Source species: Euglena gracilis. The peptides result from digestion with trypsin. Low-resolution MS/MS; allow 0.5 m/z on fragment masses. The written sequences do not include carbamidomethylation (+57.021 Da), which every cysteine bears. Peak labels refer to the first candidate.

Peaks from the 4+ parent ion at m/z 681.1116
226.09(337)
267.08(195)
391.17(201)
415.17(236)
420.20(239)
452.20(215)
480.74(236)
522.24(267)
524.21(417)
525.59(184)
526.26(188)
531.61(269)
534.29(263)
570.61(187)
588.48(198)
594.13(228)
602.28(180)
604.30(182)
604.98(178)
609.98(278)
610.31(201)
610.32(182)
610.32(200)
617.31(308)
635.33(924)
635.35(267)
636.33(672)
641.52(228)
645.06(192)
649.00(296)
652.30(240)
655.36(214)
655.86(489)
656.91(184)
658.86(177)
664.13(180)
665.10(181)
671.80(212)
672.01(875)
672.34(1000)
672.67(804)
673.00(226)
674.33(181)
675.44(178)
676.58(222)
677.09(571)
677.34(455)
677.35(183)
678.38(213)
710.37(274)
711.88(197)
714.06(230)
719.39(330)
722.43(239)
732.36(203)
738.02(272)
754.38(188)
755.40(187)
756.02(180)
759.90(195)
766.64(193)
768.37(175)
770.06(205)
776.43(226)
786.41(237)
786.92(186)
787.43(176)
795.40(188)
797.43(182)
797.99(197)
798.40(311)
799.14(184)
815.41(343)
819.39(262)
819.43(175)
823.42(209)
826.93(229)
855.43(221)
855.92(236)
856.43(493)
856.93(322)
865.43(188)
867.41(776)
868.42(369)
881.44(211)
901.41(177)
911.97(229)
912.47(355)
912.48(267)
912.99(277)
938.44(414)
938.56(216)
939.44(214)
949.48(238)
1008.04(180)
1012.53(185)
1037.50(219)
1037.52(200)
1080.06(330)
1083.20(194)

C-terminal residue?
It is lysine (K).

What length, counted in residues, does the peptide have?
A total of 24 residues.

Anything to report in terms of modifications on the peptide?
Yes, the peptide carries oxidation on M14.

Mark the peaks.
[(226.09, "b4++"), (267.08, "b2"), (524.21, "y4"), (617.31, "b6-H2O"), (635.33, "b6"), (649.00, "b12++"), (652.30, "y5"), (786.41, "b14++"), (798.40, "b7"), (826.93, "y14++"), (855.43, "y15++"), (867.41, "y7"), (868.42, "y7 iso1"), (881.44, "b8-H2O"), (912.47, "y16++"), (938.44, "y8"), (1012.53, "b9"), (1037.50, "y9"), (1080.06, "y19++")]

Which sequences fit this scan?
1) EHALLAYTLGVKQM(ox)IVATNKFDDK 99%

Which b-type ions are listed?
b2, b4, b6, b7, b9, b12 and b14.